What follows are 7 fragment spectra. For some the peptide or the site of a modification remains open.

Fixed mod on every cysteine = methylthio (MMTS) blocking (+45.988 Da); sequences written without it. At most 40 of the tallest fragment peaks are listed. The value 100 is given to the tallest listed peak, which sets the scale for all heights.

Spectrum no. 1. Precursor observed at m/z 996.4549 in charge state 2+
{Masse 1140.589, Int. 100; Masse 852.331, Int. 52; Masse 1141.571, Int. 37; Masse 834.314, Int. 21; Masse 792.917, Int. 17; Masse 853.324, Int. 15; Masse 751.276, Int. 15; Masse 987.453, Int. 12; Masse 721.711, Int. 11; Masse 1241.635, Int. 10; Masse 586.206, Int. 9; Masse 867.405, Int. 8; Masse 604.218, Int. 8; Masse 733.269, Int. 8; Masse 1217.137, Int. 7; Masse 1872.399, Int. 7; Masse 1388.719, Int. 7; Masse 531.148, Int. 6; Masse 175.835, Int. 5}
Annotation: 1140.589 -> y11, 1241.635 -> y12 +T, 1388.719 -> y13 +F, 792.917 -> y15++ +PV, 867.405 -> y16++ +C, 604.218 -> b5, 751.276 -> b6 +F, 852.331 -> b7 +T, 586.206 -> b5-H2O, 733.269 -> b6-H2O, 834.314 -> b7-H2O, 987.453 -> p-H2O++
Call: EECPVFTPPGGETLDQVK
Chance of being right: 90%
Modifications: only the fixed ones | Precursor error: -3.2 ppm | Share of listed intensity explained: 75%

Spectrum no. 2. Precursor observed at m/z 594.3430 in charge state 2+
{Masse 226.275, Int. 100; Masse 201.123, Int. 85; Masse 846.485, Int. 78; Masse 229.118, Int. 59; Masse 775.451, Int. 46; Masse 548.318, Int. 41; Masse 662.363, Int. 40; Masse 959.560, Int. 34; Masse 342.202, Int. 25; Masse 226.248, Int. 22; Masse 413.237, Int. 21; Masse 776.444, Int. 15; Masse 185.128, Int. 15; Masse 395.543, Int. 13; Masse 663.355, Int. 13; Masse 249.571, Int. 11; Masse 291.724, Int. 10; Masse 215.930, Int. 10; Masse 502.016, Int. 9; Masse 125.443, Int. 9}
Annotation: 548.318 -> y4, 662.363 -> y5 +N, 775.451 -> y6 +L, 846.485 -> y7 +A, 959.560 -> y8 +I, 229.118 -> b2 +DI, 342.202 -> b3 +I, 413.237 -> b4 +A, 201.123 -> a2, 185.128 -> internal-IA
Call: DIIALNPLYR
Chance of being right: 99%
Modifications: none | Precursor error: +0.4 ppm | Share of listed intensity explained: 68%

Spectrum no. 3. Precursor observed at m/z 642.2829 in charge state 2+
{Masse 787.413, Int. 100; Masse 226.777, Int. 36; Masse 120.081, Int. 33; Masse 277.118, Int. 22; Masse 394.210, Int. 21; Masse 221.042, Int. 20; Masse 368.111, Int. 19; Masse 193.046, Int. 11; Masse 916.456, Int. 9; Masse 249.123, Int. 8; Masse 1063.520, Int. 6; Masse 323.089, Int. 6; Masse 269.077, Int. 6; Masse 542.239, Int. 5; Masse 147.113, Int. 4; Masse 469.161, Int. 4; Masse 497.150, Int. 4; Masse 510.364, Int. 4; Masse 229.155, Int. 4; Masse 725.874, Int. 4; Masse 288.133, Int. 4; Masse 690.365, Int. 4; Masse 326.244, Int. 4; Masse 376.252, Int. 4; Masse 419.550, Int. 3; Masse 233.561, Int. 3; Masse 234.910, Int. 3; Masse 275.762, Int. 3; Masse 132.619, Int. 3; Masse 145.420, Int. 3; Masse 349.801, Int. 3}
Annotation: 916.456 -> y8, 1063.520 -> y9 +F, 221.042 -> b2 +CA, 368.111 -> b3 +F, 193.046 -> a2, 120.081 -> immonium F
Call: CAFWGNVEVGR
Chance of being right: 60%
Alternative assignments: none of these - 40%

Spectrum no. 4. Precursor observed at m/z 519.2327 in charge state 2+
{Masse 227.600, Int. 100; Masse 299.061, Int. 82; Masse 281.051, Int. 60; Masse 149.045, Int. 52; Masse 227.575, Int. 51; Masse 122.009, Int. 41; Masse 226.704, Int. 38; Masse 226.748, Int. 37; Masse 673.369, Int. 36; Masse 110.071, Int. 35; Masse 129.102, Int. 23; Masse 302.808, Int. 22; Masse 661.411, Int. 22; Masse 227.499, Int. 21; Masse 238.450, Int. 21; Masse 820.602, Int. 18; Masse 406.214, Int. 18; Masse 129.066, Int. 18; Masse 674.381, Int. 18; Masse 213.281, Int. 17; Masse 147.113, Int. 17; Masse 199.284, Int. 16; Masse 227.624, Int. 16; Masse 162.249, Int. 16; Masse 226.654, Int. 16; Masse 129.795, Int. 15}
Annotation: 147.113 -> y1 +K, 406.214 -> y3 +QM, 673.369 -> y6 +PAV, 129.066 -> b2 +AG, 129.102 -> y1-H2O
Call: AGCSPAVQMK
Chance of being right: 90%
Modifications: only the fixed ones | Precursor error: +0.4 ppm | Share of listed intensity explained: 14%

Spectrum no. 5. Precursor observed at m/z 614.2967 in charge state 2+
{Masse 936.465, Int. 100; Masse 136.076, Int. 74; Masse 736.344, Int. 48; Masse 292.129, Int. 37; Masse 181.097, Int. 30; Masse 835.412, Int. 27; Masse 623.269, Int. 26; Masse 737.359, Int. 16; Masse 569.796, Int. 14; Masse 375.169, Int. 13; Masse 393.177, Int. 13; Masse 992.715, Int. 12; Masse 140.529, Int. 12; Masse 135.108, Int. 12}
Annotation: 623.269 -> y5, 736.344 -> y6 +I, 835.412 -> y7 +V, 936.465 -> y8 +T, 292.129 -> b2 +YQ, 393.177 -> b3 +T, 375.169 -> b3-H2O, 136.076 -> immonium Y
Call: YQTVIADICR
Chance of being right: 90%
Modifications: only the fixed ones | Precursor error: +0.1 ppm | Share of listed intensity explained: 78%

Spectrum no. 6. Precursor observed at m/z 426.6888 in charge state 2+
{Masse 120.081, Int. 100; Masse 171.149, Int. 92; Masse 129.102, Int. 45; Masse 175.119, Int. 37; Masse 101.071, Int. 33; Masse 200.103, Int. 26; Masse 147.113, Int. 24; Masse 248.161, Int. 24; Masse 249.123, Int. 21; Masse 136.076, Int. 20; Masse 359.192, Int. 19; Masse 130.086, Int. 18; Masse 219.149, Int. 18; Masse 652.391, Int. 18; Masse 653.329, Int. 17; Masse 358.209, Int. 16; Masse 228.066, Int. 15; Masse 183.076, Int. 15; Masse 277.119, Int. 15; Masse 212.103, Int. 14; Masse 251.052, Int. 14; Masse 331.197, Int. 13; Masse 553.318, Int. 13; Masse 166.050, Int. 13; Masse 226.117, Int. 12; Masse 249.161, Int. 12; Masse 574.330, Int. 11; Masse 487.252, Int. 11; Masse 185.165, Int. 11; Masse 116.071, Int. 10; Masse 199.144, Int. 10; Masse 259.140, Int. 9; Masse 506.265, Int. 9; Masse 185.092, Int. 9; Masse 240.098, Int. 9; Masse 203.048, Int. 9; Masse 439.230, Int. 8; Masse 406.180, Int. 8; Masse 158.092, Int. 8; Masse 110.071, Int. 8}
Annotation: 175.119 -> y1 +R, 574.330 -> y5, 158.092 -> y1-NH3, 251.052 -> a2, 101.071 -> immonium Q
Call: CEALSQR
Chance of being right: 85%
Alternative assignments: none of these - 15%
Modifications: only the fixed ones | Precursor error: +0.1 ppm | Share of listed intensity explained: 13%

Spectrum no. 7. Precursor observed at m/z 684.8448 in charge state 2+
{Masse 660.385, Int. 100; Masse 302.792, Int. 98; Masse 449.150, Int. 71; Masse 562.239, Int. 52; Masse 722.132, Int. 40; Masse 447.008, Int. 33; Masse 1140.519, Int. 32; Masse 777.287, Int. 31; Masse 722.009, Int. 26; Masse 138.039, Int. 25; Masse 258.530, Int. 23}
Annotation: 660.385 -> y6, 449.150 -> b4, 562.239 -> b5 +L
Call: [Acetyl]-CSLGLFPPPPPR
Chance of being right: 90%
Modifications: acetylation on the N-terminus | Precursor error: +1.5 ppm | Share of listed intensity explained: 42%

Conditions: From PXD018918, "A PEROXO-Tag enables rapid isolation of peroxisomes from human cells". This one is from Homo sapiens. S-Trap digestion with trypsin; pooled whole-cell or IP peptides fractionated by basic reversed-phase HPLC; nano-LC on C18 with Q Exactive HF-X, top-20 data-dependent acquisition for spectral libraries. Sample conditions: strain: HEK293T; material: whole-cell lysate; extract: none (whole-cell digest); pool: Control-PEROXO and HA-PEROXO cells combined, high pH fractionated. Digestion protease: trypsin. The spectra were recorded on Q Exactive HF-X.